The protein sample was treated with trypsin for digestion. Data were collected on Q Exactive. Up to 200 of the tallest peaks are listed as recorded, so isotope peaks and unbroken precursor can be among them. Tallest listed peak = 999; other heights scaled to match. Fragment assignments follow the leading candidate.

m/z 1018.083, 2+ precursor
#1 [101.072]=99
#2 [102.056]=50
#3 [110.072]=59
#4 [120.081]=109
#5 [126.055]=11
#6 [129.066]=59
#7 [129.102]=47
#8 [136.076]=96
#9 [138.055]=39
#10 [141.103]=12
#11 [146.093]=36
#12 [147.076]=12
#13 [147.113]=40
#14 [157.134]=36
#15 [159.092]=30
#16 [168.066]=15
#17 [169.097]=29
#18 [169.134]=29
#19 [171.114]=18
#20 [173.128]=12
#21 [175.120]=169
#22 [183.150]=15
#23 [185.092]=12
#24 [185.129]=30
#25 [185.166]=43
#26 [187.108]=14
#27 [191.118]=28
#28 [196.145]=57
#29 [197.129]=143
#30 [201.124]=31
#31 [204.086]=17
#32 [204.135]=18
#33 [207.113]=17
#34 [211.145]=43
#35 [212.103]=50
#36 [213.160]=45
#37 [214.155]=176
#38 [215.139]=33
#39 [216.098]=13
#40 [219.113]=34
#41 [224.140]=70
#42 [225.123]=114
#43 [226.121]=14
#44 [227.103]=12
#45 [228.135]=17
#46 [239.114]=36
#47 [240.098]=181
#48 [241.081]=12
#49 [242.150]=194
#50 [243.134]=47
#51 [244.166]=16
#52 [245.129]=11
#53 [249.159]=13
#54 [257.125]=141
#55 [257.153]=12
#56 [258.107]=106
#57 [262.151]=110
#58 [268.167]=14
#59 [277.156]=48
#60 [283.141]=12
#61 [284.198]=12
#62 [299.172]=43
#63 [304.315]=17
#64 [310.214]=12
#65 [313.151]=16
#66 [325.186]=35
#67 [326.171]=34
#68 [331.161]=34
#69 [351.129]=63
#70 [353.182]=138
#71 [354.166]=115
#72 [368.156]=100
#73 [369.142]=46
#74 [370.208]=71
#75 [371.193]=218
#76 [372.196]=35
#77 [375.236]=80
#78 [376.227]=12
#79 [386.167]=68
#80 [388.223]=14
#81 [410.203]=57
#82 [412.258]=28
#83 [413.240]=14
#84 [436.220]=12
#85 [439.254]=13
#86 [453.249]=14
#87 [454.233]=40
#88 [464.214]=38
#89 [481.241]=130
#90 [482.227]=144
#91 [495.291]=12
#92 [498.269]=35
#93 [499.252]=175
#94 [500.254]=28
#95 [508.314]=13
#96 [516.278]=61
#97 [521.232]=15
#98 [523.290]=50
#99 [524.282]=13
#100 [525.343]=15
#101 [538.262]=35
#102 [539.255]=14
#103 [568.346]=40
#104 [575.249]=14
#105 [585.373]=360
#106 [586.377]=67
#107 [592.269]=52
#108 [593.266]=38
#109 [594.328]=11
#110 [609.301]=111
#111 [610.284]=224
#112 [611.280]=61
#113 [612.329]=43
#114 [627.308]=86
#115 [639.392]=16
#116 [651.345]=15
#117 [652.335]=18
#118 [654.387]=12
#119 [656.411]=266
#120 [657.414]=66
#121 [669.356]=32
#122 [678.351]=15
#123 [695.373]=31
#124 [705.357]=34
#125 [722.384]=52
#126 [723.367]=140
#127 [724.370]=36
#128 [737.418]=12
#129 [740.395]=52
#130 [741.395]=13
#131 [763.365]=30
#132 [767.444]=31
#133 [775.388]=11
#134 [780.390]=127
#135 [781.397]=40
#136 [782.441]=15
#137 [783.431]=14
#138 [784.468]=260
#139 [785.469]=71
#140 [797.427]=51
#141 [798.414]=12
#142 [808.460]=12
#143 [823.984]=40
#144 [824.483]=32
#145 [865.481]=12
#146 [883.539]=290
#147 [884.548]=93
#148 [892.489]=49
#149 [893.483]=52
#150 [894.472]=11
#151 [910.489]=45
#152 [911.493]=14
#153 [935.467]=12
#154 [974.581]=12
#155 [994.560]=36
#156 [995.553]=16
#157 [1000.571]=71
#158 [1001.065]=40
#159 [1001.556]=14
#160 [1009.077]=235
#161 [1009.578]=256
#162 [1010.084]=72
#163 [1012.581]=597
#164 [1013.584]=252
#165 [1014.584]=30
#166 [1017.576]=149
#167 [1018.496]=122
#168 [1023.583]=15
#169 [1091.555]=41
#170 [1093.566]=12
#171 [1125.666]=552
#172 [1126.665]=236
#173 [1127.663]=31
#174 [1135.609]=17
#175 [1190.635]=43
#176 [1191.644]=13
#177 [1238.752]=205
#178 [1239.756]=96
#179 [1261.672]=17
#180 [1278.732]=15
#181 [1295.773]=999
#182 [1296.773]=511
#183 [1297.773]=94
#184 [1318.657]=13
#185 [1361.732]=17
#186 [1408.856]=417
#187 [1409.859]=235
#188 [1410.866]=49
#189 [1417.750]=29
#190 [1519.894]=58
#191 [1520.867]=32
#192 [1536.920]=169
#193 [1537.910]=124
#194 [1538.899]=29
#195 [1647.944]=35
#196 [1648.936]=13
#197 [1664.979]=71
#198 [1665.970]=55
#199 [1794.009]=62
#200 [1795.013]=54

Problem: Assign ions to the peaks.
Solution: 175.120 y1, 262.151 y2, 375.236 y3, 585.373 y5, 656.411 y6, 784.468 y7, 883.539 y8, 1012.581 y9, 1125.666 y10, 1238.752 y11, 1295.773 y12, 1408.856 y13, 1536.920 y14, 1664.979 y15, 1794.009 y16, 242.150 b2, 371.193 b3, 499.252 b4, 627.308 b5, 740.395 b6, 1023.583 b9, 568.346 y5-NH3, 767.444 y7-NH3, 1519.894 y14-NH3, 1647.944 y15-NH3, 823.984 y15-H2O^2, 224.140 b2-H2O, 225.123 b2-NH3, 353.182 b3-H2O, 354.166 b3-NH3, 481.241 b4-H2O, 482.227 b4-NH3, 609.301 b5-H2O, 610.284 b5-NH3, 722.384 b6-H2O, 723.367 b6-NH3, 780.390 b7-NH3, 892.489 b8-H2O, 1135.609 b10-NH3, 101.072 a1, 214.155 a2, 1009.077 precursor-H2O^2, 141.103 int. AP-CO, 169.097 int. AP, 171.114 int. LG, 173.128 int. LS-CO, 183.150 int. PI-CO, 201.124 int. LS, 211.145 int. PI, 215.139 int. LE-CO, 228.135 int. VQ, 240.098 int. EQ-H2O, 243.134 int. LE, 257.125 int. QQ, 258.107 int. EQ, 284.198 int. LGL, 299.172 int. QLG, 368.156 int. EQQ-H2O, 370.208 int. QQL, 386.167 int. EQQ, 412.258 int. QLGL, 413.240 int. GLIE, 102.056 imm E, 372.196 b3 13C, 500.254 b4 13C, 586.377 y5 13C, 657.414 y6 13C, 724.370 b6-NH3 13C, 741.395 b6 13C, 781.397 b7-NH3 13C, 785.469 y7 13C, 824.483 y15-H2O^2 13C, 884.548 y8 13C, 1009.578 precursor-H2O^2 13C, 1010.084 precursor-H2O^2 13C2, 1013.584 y9 13C, 1014.584 y9 13C2, 1126.665 y10 13C, 1127.663 y10 13C2, 1239.756 y11 13C, 1296.773 y12 13C, 1297.773 y12 13C2, 1409.859 y13 13C, 1410.866 y13 13C2, 1648.936 y15-NH3 13C, 1665.970 y15 13C, 1795.013 y16 13C

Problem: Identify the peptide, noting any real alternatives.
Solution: QLEQQLGLIEVQAPILSR, probability 0.99

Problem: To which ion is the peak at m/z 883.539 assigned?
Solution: The peak at m/z 883.539 is y8: the last 8 residues (VQAPILSR), charge 1+.

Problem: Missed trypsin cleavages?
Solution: Zero.

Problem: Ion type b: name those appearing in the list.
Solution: b2, b3, b4, b5, b6 and b9.

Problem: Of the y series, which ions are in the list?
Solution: y1, y2, y3, y5, y6, y7, y8, y9, y10, y11, y12, y13, y14, y15 and y16.